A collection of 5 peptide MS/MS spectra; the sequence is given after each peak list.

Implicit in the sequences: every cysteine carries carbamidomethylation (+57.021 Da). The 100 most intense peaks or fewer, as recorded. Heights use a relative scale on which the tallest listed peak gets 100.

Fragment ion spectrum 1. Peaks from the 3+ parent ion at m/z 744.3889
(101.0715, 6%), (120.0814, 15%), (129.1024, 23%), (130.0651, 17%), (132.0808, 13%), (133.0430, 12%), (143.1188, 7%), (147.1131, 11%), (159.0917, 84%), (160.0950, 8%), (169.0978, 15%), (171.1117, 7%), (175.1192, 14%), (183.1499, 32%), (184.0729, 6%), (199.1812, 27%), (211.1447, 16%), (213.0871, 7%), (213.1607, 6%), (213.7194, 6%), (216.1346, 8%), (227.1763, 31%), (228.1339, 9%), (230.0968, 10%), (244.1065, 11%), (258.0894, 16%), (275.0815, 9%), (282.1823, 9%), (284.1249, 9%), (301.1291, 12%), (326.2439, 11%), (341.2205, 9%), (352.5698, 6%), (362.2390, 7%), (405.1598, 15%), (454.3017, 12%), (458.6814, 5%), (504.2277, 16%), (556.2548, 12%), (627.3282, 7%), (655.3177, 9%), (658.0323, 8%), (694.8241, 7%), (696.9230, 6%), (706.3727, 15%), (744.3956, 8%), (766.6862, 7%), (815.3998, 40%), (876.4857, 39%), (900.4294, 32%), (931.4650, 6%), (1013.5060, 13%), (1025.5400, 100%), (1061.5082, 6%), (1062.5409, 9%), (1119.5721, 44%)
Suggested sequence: IPCFVPDALVGWGITNESKK
Estimated confidence: good
Lower-ranked matches: n/a
From protein: Nitrous-oxide reductase (nosZ, Q59105)
Peak labels: 147.1131 y1, 362.2390 y3, 706.3727 y6, 876.4857 y8, 1062.5409 y9, 1119.5721 y10, 211.1447 b2, 900.4294 b8, 1013.5060 b9, 129.1024 y1-18, 183.1499 a2, 284.1249 int PDA, 301.1291 int GWG, 341.2205 int ALVG, 405.1598 int PCF, 504.2277 int PCFV, 120.0814 imm(F), 133.0430 imm(C(cam)), 159.0917 imm(W), 160.0950 imm(W)+i

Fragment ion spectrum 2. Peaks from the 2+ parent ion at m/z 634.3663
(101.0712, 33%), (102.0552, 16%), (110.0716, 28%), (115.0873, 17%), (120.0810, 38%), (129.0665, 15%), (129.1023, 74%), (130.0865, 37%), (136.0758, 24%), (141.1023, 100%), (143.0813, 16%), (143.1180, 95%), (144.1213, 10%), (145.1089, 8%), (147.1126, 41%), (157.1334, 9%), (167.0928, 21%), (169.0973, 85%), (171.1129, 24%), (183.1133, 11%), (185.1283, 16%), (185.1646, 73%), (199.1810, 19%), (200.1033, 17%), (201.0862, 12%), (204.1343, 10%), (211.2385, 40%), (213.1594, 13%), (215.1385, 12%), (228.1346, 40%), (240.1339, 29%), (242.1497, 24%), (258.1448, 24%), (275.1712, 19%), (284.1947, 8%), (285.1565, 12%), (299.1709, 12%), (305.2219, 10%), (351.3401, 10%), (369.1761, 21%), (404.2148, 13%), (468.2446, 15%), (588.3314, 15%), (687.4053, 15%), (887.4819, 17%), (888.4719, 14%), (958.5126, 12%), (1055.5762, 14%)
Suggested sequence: LVPAAEVLAEQK
Estimated confidence: firm
Lower-ranked matches: n/a
From protein: RsmB/NOP family class I SAM-dependent RNA methyltransferase (sun1, Q0K7A5)
Peak labels: 147.1126 y1, 275.1712 y2, 404.2148 y3, 588.3314 y5, 687.4053 y6, 887.4819 y8, 958.5126 y9, 1055.5762 y10, 213.1594 b2, 129.1023 y1-18, 130.0865 y1-17, 258.1448 y2-17, 185.1646 a2, 240.1339 int PAA, 284.1947 int VLA, 369.1761 int PAAE, 468.2446 int PAAEV, 101.0712 imm(Q), 102.0552 imm(E)

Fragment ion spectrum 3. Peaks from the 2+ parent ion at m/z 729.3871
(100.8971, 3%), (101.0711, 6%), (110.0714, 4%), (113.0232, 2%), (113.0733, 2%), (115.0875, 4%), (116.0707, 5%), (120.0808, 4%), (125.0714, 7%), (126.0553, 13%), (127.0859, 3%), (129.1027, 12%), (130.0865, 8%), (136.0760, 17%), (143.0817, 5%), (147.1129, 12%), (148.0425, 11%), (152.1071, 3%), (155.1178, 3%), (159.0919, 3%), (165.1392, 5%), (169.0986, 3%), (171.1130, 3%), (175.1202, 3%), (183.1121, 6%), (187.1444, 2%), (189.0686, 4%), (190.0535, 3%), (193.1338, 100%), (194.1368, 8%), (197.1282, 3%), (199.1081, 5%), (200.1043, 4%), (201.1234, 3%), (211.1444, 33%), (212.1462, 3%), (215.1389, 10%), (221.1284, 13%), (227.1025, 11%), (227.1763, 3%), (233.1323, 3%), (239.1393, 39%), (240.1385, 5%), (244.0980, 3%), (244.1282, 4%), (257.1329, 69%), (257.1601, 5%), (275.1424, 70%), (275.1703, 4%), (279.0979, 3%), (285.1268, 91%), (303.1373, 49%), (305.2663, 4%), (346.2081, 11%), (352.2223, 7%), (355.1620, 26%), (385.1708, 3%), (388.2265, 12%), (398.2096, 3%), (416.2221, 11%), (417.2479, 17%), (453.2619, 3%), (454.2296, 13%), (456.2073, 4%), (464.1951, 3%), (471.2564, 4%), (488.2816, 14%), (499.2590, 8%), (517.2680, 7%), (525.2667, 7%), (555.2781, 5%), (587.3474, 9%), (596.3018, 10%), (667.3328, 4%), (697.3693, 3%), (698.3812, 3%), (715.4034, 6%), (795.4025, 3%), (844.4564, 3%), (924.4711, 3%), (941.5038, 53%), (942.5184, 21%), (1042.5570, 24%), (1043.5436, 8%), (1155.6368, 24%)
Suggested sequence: [Acetyl]-M[Oxidation]ILTPEQVAAAQK
Estimated confidence: firm
Lower-ranked matches: n/a
From protein: Phasin (phaP1, Q0KBV4)
Peak labels: 147.1129 y1, 275.1703 y2, 346.2081 y3, 417.2479 y4, 488.2816 y5, 587.3474 y6, 715.4034 y7, 844.4564 y8, 941.5038 y9, 471.2564 y9^2, 1042.5570 y10, 1155.6368 y11, 190.0535 b1, 303.1373 b2, 416.2221 b3, 517.2680 b4, 129.1027 y1-18, 130.0865 y1-17, 257.1601 y2-18, 698.3812 y7-17, 924.4711 y9-17, 239.1393 b2-64, 285.1268 b2-18, 352.2223 b3-64, 398.2096 b3-18, 499.2590 b4-18, 275.1424 a2, 388.2265 a3, 115.0875 int AA-28, 143.0817 int AA, 171.1130 int VA, 187.1444 int LT-28, 197.1282 int LT-18, 199.1081 int TP, 200.1043 int AQ, 215.1389 int LT, 227.1025 int PE, 227.1763 int IL, 355.1620 int PEQ, 454.2296 int PEQV, 456.2073 int TPEQ, 525.2667 int PEQVA, 596.3018 int PEQVAA, 101.0711 imm(Q)

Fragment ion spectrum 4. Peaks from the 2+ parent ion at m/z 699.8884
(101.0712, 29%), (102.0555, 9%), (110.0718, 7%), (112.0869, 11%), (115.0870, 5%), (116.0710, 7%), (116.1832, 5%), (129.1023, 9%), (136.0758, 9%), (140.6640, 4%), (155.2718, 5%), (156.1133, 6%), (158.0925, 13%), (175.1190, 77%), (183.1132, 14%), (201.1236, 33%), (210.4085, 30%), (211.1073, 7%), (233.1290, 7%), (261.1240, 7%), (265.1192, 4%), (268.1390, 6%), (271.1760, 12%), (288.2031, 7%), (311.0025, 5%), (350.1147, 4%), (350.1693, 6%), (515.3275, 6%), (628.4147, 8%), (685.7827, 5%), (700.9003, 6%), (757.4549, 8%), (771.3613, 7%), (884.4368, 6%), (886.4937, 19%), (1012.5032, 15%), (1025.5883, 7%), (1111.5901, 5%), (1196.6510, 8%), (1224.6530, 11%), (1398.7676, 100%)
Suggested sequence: EVQREELQVLR
Estimated confidence: firm
Lower-ranked matches: n/a
From protein: Membrane protein involved in colicin uptake (H16_A1430, Q0KBQ6)
Peak labels: 175.1190 y1, 288.2031 y2, 515.3275 y4, 628.4147 y5, 757.4549 y6, 886.4937 y7, 771.3613 b6, 884.4368 b7, 1012.5032 b8, 1111.5901 b9, 1224.6530 b10, 158.0925 y1-17, 271.1760 y2-17, 1025.5883 y8-17, 211.1073 b2-18, 102.0555 a1, 201.1236 a2, 1398.7676 precursor, 101.0712 imm(Q), 112.0869 imm(R-17)

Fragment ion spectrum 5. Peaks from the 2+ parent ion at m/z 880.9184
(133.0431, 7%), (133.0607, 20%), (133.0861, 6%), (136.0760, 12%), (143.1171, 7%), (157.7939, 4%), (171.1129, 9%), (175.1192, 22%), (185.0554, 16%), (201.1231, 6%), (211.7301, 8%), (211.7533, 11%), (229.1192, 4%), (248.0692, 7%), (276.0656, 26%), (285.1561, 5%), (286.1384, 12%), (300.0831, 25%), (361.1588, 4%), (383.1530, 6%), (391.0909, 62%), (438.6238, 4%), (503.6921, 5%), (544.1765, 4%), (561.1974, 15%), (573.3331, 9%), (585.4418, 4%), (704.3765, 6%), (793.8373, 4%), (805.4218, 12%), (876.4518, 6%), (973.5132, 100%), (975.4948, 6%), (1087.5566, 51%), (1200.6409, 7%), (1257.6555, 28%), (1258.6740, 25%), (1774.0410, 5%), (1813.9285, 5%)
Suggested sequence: DCDLGLNPATMGEVIR
Estimated confidence: firm
Lower-ranked matches: n/a
From protein: Ribosome-recycling factor (frr, Q0KA19)
Peak labels: 175.1192 y1, 573.3331 y5, 704.3765 y6, 805.4218 y7, 876.4518 y8, 973.5132 y9, 1087.5566 y10, 1200.6409 y11, 1257.6555 y12, 276.0656 b2, 391.0909 b3, 561.1974 b5, 248.0692 a2, 143.1171 int LG-28, 171.1129 int LG, 201.1231 int DL-28, 229.1192 int DL, 285.1561 int GLN, 286.1384 int DLG, 133.0431 imm(C(cam))

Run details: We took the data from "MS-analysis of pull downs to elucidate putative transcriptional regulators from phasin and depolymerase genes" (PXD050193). The biological material was derived from Cupriavidus necator H16. Promoter pull-down assays with crude protein extracts of a Ralstonia eutropha (Cupriavidus necator) H16-derived PHA copolymer-producing strain were used to find putative transcriptional regulators of the phasin gene phaP1 and the depolymerase genes phaZ3 and phaZ5. Extracts came from the growth phase (24 h, basal PHA) and the PHA-accumulation phase (72 h) on canola oil. The digesting enzyme was trypsin. What were the spectra measured on? Q Exactive HF. Fragment peaks have been charge-reduced to 1+ wherever their charge could be determined.